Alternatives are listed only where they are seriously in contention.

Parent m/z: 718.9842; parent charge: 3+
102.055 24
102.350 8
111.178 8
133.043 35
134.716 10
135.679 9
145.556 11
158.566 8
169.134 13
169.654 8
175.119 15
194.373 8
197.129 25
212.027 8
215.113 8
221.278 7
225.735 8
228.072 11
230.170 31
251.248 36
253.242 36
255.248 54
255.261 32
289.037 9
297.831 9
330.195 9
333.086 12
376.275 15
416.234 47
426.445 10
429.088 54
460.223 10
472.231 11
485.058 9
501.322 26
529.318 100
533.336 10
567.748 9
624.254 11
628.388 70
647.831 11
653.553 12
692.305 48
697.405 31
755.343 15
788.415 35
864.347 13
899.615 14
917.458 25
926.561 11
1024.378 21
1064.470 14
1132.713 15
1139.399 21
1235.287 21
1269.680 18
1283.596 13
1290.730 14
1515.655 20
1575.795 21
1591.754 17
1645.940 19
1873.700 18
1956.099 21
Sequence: (+229.16)-GELVC(+57.02)EVDC(+57.02)GDMAEEGR
Certainty: almost certain
PTMs: a TMT 6/10/11-plex tag on the N-terminus, carbamidomethylation on C5 and carbamidomethylation on C9 | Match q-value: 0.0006 | Source protein: 15-oxoprostaglandin 13-reductase (A0A3Q2GN59) | Protein positions: 354-370 | Protein's organism: Cyprinodon variegatus | Precursor neutral mass: 2153.931 Da
Peak identities:
102.055 24 imm. E
102.350 8 none
111.178 8 none
133.043 35 imm. C(cam)
134.716 10 none
135.679 9 none
145.556 11 none
158.566 8 none
169.134 13 none
169.654 8 none
175.119 15 y1
194.373 8 none
197.129 25 none
212.027 8 none
215.113 8 y2-NH3
221.278 7 none
225.735 8 none
228.072 11 none
230.170 31 whole tag
251.248 36 none
253.242 36 none
255.248 54 none
255.261 32 none
289.037 9 none
297.831 9 none
330.195 9 none
333.086 12 int(DC(+57.02)G)
376.275 15 none
416.234 47 b2
426.445 10 none
429.088 54 none
460.223 10 none
472.231 11 none
485.058 9 none
501.322 26 a3
529.318 100 b3
533.336 10 none
567.748 9 none
624.254 11 none
628.388 70 b4
647.831 11 none
653.553 12 none
692.305 48 y6
697.405 31 none
755.343 15 none
788.415 35 b5
864.347 13 y8
899.615 14 none
917.458 25 b6
926.561 11 none
1024.378 21 y9
1064.470 14 none
1132.713 15 none
1139.399 21 y10
1235.287 21 none
1269.680 18 none
1283.596 13 none
1290.730 14 none
1515.655 20 none
1575.795 21 none
1591.754 17 none
1645.940 19 none
1873.700 18 none
1956.099 21 none

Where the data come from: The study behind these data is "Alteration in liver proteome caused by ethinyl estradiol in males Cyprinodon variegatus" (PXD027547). The material is from Cyprinodon variegatus. Sample conditions: run type: fraction series; material: liver; sex: male; TMT mix: 5 ethinyl estradiol 100 ng/L pools and 5 solvent control (DMSO) pools; time: 7 days exposure. The sample was digested using trypsin. Analysis was carried out on LTQ Orbitrap Elite.